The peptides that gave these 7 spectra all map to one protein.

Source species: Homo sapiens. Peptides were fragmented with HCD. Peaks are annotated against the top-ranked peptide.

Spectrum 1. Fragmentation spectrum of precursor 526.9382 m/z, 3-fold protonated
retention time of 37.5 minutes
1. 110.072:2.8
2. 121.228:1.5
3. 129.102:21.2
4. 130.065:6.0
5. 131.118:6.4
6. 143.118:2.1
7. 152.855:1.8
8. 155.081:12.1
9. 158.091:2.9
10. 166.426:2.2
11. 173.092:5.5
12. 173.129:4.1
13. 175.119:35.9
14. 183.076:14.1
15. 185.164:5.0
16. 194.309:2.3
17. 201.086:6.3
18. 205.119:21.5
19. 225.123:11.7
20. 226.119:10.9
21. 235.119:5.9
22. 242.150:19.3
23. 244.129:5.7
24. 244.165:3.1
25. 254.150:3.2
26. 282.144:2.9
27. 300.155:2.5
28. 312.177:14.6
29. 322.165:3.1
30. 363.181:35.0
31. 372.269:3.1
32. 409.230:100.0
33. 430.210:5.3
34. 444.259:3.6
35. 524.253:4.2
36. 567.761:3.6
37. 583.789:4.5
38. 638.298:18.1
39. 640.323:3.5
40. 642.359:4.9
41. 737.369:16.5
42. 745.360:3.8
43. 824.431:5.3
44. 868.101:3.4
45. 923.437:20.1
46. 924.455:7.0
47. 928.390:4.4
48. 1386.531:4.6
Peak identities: H immonium at 110.072 | y1-NH3 at 158.091 | a2 at 173.092 | y1 at 175.119 | b2-H2O at 183.076 | b2 at 201.086 | y3^2 at 205.119 | int(PH) at 235.119 | int(DK) at 244.129 | b3-H2O at 282.144 | b3 at 300.155 | y2 at 312.177 | y3 at 409.230 | int(DKW) at 430.210 | y4 at 524.253 | y9^2 at 583.789 | y5 at 638.298 | y10^2 at 640.323 | y6 at 737.369 | b7-H2O at 824.431 | y7 at 923.437
Leading candidate: EAVLDKWVNDPHR, 99%

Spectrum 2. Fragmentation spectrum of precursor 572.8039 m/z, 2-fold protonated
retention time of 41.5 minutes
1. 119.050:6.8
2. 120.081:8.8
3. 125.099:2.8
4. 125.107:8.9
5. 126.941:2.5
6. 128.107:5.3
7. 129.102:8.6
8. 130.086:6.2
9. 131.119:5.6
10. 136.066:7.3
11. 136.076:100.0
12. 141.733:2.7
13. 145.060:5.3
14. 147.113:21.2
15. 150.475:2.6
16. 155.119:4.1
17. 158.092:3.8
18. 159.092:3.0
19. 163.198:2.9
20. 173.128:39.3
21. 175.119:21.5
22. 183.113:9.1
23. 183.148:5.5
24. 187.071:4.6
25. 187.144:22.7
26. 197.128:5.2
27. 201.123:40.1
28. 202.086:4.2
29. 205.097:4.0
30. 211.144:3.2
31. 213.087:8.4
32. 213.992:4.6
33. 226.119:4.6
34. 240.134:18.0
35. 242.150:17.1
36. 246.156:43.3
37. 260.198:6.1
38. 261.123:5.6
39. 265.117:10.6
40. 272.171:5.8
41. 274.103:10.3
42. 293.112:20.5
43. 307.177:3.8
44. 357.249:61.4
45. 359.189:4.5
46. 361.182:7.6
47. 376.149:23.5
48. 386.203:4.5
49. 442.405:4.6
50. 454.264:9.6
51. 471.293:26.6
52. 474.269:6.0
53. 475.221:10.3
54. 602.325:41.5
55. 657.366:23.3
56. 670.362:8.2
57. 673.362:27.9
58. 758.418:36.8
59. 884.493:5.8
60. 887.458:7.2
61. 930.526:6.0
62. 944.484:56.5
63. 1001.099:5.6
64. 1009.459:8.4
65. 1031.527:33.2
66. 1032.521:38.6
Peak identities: y1-H2O at 129.102 | y1-NH3 at 130.086 | int(SG) at 145.060 | y1 at 147.113 | W immonium at 159.092 | a2 at 173.128 | b2-H2O at 183.113 | int(PL-CO) at 183.148 | int(GE) at 187.071 | b2 at 201.123 | int(PL) at 211.144 | b3-H2O at 240.134 | y2 at 260.198 | int(SGE) at 274.103 | y3 at 357.249 | y4-NH3 at 454.264 | y4 at 471.293 | y5 at 657.366 | y6 at 758.418 | y7 at 887.458 | y8 at 944.484
Leading candidate: LSGETWNPLK, 99%

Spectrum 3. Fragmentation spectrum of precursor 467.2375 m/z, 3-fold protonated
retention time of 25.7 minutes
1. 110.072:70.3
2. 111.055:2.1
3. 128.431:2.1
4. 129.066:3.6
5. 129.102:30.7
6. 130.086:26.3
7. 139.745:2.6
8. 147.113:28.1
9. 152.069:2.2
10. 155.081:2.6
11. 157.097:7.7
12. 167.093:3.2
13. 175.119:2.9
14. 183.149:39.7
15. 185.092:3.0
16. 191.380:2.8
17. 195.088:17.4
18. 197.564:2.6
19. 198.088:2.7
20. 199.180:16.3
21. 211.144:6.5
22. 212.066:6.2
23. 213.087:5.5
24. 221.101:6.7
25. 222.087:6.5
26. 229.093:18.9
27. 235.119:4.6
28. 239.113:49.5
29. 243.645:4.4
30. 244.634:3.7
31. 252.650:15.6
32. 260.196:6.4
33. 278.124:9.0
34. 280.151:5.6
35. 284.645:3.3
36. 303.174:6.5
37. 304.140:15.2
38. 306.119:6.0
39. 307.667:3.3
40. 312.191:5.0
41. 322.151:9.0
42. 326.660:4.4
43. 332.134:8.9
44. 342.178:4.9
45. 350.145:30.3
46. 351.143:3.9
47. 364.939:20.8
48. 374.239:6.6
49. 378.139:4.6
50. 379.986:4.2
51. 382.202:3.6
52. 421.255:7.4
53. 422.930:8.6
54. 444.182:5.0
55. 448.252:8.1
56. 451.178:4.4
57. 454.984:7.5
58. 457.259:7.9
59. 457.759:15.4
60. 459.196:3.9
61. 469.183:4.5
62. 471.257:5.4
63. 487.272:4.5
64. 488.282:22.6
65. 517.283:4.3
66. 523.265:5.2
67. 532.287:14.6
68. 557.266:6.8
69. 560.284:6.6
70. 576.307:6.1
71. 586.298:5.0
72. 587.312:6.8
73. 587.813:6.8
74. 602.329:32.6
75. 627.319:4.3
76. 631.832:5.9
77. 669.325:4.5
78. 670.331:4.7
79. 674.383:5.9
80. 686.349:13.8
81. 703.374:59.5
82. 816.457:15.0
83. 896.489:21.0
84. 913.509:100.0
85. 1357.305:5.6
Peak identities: H immonium at 110.072 | y1-H2O at 129.102 | y1-NH3 at 130.086 | y1 at 147.113 | int(PL-CO) at 183.149 | b2-CH4SO at 185.092 | int(PL) at 211.144 | int(TH-H2O) at 221.101 | int(NN) at 229.093 | int(HP) at 235.119 | int(TH) at 239.113 | y2 at 260.196 | int(PLT) at 312.191 | int(NNI) at 342.178 | y3 at 374.239 | int(TNNN) at 444.182 | y8-H2O^2 at 448.252 | y8^2 at 457.259 | b4-H2O at 469.183 | y4-NH3 at 471.257 | y4 at 488.282 | y10^2 at 576.307 | y5 at 602.329 | y6-NH3 at 686.349 | y6 at 703.374 | y7 at 816.457 | y8-NH3 at 896.489 | y8 at 913.509
Leading candidate: M[Oxidation]TTHPLTNNNIK, 99%

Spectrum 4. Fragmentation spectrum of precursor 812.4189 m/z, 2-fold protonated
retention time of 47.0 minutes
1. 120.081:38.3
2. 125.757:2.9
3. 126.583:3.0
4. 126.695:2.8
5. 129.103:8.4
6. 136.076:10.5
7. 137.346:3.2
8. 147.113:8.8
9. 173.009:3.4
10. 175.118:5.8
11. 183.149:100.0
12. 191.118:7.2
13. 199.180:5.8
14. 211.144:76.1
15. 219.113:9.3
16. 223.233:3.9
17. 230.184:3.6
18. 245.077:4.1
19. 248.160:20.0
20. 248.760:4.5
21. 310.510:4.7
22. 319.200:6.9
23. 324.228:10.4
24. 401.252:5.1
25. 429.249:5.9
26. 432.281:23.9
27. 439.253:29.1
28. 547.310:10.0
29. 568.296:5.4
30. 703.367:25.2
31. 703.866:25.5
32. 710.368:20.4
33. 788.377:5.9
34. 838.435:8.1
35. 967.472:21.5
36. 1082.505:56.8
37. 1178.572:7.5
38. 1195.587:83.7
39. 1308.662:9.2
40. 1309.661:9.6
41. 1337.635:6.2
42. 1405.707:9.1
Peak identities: F immonium at 120.081 | y1-H2O at 129.103 | Y immonium at 136.076 | y1 at 147.113 | int(PL-CO) at 183.149 | a2 at 191.118 | int(PL) at 211.144 | b2 at 219.113 | int(DE) at 245.077 | y2 at 248.160 | y3 at 319.200 | int(PLL) at 324.228 | a4 at 401.252 | b4 at 429.249 | y4 at 432.281 | int(PLLD) at 439.253 | y5 at 547.310 | int(PLLDE) at 568.296 | y12^2 at 703.367 | y12^2 isotope at 703.866 | y6 at 710.368 | y7 at 838.435 | y8 at 967.472 | y9 at 1082.505 | y10-NH3 at 1178.572 | y10 at 1195.587 | y11 at 1308.662 | y11 isotope at 1309.661 | y12 at 1405.707
Leading candidate: FAPLLDEQYDLATK, 99%

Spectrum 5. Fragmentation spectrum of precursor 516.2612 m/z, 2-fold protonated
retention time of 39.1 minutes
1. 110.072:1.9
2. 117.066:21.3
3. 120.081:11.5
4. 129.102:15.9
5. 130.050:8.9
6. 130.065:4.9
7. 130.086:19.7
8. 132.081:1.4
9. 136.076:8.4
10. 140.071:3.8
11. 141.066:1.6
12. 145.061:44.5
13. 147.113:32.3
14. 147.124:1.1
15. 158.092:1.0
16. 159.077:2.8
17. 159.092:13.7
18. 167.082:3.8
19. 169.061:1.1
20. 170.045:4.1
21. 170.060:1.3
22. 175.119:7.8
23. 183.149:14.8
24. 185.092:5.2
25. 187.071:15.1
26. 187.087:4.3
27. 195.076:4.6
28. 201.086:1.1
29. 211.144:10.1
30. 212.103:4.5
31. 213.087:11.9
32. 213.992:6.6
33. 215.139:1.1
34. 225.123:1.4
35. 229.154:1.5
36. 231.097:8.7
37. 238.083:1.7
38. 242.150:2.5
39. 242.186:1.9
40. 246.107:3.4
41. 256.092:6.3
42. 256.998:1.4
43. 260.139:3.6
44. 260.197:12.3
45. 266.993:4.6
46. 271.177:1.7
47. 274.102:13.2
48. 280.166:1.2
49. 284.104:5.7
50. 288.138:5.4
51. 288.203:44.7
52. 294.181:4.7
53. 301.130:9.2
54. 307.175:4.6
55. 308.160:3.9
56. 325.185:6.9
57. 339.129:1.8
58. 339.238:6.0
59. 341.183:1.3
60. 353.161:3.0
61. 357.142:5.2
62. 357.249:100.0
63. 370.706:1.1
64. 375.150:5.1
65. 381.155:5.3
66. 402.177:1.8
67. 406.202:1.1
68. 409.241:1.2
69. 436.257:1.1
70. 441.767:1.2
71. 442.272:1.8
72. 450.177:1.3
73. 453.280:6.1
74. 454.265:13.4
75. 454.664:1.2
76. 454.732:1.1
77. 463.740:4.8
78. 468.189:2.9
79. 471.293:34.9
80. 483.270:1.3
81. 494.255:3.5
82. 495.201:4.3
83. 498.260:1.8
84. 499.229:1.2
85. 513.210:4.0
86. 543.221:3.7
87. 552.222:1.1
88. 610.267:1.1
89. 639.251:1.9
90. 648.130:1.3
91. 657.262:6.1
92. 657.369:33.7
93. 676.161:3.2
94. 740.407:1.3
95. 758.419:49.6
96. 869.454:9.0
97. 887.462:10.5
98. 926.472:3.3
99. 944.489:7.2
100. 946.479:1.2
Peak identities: a2 at 117.066 | y1-H2O at 129.102 | y1-NH3 at 130.086 | b2 at 145.061 | y1 at 147.113 | int(GE-CO) at 159.077 | W immonium at 159.092 | int(GE-H2O) at 169.061 | int(PL-CO) at 183.149 | int(GE) at 187.071 | int(PL) at 211.144 | int(NP) at 212.103 | int(ET-H2O) at 213.087 | int(ET) at 231.097 | y2-H2O at 242.186 | a3 at 246.107 | b3-H2O at 256.092 | y2 at 260.197 | b3 at 274.102 | int(WN) at 301.130 | int(NPL) at 325.185 | y3-H2O at 339.238 | b4-H2O at 357.142 | y3 at 357.249 | y6-H2O^2 at 370.706 | b4 at 375.150 | int(TWN) at 402.177 | y4-H2O at 453.280 | y4-NH3 at 454.265 | y8-H2O^2 at 463.740 | y4 at 471.293 | int(TWNP) at 499.229 | b5-H2O at 543.221 | b6-H2O at 657.262 | y5 at 657.369 | y6-H2O at 740.407 | y6 at 758.419 | y7-H2O at 869.454 | y7 at 887.462 | y8-H2O at 926.472 | y8 at 944.489
Leading candidate: SGETWNPLK, 99%

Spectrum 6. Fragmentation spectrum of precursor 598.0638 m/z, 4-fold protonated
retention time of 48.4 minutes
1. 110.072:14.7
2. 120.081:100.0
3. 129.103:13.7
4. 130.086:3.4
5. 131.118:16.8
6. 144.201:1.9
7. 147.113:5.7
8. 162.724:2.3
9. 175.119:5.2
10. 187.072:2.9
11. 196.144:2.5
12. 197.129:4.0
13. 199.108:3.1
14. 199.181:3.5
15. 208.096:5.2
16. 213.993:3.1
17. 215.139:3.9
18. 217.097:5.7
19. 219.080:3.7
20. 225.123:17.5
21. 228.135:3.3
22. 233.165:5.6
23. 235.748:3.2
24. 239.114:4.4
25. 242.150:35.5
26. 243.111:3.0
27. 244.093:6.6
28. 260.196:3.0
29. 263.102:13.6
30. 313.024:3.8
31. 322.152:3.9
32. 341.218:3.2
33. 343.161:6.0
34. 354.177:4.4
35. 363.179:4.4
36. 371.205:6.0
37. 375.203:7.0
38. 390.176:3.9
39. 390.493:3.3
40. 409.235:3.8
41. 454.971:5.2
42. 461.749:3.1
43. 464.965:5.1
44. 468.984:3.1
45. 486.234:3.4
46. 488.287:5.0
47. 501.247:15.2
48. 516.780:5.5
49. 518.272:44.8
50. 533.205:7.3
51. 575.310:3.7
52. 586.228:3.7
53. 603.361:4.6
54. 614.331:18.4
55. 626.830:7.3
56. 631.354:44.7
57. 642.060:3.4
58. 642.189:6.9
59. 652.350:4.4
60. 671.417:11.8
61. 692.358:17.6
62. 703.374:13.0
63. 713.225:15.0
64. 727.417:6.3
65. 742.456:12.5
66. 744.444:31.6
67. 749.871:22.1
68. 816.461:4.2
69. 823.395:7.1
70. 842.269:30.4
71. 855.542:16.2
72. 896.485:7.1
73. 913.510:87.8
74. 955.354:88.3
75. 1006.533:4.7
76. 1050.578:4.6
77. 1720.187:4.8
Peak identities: H immonium at 110.072 | b2-H2O^2 at 120.081 | y1-H2O at 129.103 | y1-NH3 at 130.086 | y1 at 147.113 | int(LT-H2O) at 197.129 | int(LT) at 215.139 | int(NI) at 228.135 | int(TH) at 239.114 | int(QN) at 243.111 | y2 at 260.196 | int(FD) at 263.102 | b3-NH3 at 354.177 | b3 at 371.205 | int(NFL) at 375.203 | int(QNF) at 390.176 | y4 at 488.287 | b4-NH3 at 501.247 | y9-H2O^2 at 516.780 | b4 at 518.272 | a5 at 603.361 | b5-NH3 at 614.331 | y11^2 at 626.830 | b5 at 631.354 | y12^2 at 692.358 | y6 at 703.374 | b6-NH3 at 727.417 | b6 at 744.444 | y13^2 at 749.871 | y7 at 816.461 | y14^2 at 823.395 | y8-NH3 at 896.485 | y8 at 913.510 | b8 at 1006.533 | y9 at 1050.578
Leading candidate: KQNFLLFDMTTHPLTNNNIK, 99%

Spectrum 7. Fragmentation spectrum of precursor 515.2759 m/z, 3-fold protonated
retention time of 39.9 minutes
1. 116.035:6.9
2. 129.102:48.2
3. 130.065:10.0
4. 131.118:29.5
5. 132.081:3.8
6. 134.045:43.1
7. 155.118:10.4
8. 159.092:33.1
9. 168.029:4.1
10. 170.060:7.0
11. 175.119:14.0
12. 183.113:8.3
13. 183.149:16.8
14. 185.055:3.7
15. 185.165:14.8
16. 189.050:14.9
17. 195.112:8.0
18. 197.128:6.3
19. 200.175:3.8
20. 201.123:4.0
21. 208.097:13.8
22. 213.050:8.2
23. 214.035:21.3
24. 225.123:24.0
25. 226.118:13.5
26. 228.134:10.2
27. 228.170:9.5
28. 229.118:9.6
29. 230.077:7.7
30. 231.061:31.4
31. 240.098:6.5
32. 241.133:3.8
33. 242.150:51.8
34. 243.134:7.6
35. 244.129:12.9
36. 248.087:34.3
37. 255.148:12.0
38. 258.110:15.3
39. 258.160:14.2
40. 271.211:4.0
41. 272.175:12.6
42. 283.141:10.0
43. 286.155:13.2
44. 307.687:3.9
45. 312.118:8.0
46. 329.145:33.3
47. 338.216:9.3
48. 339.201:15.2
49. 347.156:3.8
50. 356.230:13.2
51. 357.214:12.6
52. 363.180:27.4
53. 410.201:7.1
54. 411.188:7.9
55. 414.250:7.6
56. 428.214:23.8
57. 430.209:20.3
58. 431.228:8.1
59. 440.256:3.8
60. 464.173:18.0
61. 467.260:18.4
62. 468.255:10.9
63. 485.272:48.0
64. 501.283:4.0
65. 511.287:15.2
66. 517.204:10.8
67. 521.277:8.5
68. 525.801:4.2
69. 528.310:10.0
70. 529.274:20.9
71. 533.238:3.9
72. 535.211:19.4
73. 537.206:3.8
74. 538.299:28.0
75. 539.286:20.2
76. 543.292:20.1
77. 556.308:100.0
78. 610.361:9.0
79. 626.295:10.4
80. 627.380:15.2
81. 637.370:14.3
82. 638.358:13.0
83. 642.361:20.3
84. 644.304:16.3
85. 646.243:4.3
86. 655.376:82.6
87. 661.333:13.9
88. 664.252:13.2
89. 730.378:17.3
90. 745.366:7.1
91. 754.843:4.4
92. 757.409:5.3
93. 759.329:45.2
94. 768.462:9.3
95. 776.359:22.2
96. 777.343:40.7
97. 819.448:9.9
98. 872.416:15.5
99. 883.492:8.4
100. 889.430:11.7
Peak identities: y1-H2O at 116.035 | y1 at 134.045 | W immonium at 159.092 | a2 at 200.175 | int(LD-CO) at 201.123 | int(VQ) at 228.134 | b2 at 228.170 | int(LD) at 229.118 | y2-H2O at 230.077 | y2-NH3 at 231.061 | int(QE-H2O) at 240.098 | int(DK) at 244.129 | y2 at 248.087 | int(QE) at 258.110 | int(WV-CO) at 258.160 | int(WV) at 286.155 | y3-H2O at 329.145 | b3-H2O at 338.216 | b3-NH3 at 339.201 | y3 at 347.156 | b3 at 356.230 | int(LDK) at 357.214 | int(KWV) at 414.250 | int(VQEA) at 428.214 | int(DKW) at 430.209 | b4-H2O at 467.260 | b4 at 485.272 | y9-H2O^2 at 521.277 | a5 at 528.310 | int(DKWV) at 529.274 | y4 at 533.238 | b5-H2O at 538.299 | b5-NH3 at 539.286 | int(LDKW) at 543.292 | b5 at 556.308 | a6 at 627.380 | b6-H2O at 637.370 | b6-NH3 at 638.358 | y5-NH3 at 644.304 | b6 at 655.376 | y5 at 661.333 | y6-NH3 at 759.329 | b7 at 768.462 | y6 at 776.359 | y7-NH3 at 872.416 | b8 at 883.492 | y7 at 889.430
Leading candidate: KVQEAVLDKWVND, 99%

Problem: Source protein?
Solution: Golgi phosphoprotein 3 (GOLPH3, Q9H4A6).

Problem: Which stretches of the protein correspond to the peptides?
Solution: LSGETWNPLK (156-165), SGETWNPLK (157-165), KQNFLLFDMTTHPLTNNNIK (191-210), MTTHPLTNNNIK (199-210), KVQEAVLDKWVND (216-228), EAVLDKWVNDPHR (219-231), FAPLLDEQYDLATK (253-266).

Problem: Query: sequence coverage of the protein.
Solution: They cover 20% of the protein, 60 of its 298 residues.